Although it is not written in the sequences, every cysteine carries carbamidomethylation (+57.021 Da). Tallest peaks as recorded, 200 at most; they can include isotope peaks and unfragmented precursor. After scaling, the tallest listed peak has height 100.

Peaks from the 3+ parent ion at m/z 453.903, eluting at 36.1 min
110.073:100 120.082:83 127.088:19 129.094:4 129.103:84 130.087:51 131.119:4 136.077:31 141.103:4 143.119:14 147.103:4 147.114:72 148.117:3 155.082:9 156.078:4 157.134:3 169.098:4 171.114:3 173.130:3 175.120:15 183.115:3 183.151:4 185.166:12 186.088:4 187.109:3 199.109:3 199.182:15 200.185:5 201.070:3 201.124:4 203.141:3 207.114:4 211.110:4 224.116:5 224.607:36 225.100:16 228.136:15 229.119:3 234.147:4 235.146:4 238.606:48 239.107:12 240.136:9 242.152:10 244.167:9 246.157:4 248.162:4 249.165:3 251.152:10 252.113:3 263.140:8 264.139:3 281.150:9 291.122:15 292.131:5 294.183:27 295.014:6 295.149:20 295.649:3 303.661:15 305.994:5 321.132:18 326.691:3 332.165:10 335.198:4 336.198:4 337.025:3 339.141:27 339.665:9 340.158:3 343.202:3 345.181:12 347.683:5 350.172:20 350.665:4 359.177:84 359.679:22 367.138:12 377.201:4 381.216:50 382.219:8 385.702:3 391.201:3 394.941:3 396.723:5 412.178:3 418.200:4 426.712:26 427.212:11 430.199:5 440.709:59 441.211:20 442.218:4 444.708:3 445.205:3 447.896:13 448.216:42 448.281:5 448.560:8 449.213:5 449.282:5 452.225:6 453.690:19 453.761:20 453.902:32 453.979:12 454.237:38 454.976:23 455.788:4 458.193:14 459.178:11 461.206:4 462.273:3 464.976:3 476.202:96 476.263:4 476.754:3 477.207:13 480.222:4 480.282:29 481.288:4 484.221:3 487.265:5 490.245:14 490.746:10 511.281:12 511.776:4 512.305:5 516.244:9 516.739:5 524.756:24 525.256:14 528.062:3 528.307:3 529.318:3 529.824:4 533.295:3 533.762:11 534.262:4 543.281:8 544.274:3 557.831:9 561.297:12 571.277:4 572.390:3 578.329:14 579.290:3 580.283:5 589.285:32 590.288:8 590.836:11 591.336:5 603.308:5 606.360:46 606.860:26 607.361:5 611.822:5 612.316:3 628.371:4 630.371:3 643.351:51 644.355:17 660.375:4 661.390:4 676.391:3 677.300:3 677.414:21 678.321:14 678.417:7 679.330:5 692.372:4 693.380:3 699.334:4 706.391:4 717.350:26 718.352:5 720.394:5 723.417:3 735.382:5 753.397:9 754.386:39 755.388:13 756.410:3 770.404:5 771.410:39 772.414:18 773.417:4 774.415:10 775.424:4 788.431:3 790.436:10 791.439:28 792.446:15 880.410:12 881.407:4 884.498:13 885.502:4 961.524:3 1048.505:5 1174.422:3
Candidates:
* HSNHLQYVSFK, probability 99%
Calculated monoisotopic mass: 1358.6731 Da
Bond coverage: 10 of 10
Organism: Homo sapiens
Observed mass: 1358.687 Da
Order not fixed by the main ion series: none
Annotation: y1 147.114, y2 294.183, y3 381.216, y4 480.282, y5 643.351, y6 771.410, y7 884.498, y8++ 511.281, y10++ 611.822, b2 225.100, b3 339.141, b4 476.202, b4++ 238.606, b5 589.285, b5++ 295.149, b6 717.350, b6++ 359.177, b7 880.410, b7++ 440.709, b8++ 490.245, b9++ 533.762, y1-H2O 129.103, y1-NH3 130.087, y4-H2O 462.273, y6-H2O 753.397, y6-NH3 754.386, y6-H2O++ 377.201, y10-NH3++ 603.308, b3-H2O 321.132, b4-H2O 458.193, b4-NH3 459.178, b5-H2O 571.277, b6-H2O 699.334, b6-H2O++ 350.172, b6-NH3++ 350.665, b9-H2O 1048.505, b9-H2O++ 524.756, a5 561.297, parent-H2O+++ 447.896, parent+++ 453.902, internal-VS-H2O 169.098, internal-VS 187.109, internal-NH-CO 224.116, internal-YV-CO 235.146, internal-LQ 242.152, internal-HL 251.152, internal-NH 252.113, internal-YV 263.140, internal-QY-CO 264.139, internal-QY 292.131, internal-QYV 391.201, internal-SNHL 452.225, immonium H 110.073, immonium F 120.082, immonium Y 136.077, y1 13C 148.117, b4++ 13C 239.107, b5++ 13C 295.649, b6++ 13C 359.679, y3 13C 382.219, b7++ 13C 441.211, parent+++ 13C 454.237, b4 13C 477.207, y4 13C 481.288, b8++ 13C 490.746, b9-H2O++ 13C 525.256, b9++ 13C 534.262, b5 13C 590.288, y5 13C 644.355, b6 13C 718.352, y6-NH3 13C 755.388, y6 13C 772.414, y6 13C2 773.417, b7 13C 881.407, y7 13C 885.502

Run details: The sample was taken from Homo sapiens. Enzymatic digestion was performed using trypsin. The fragments were produced by HCD.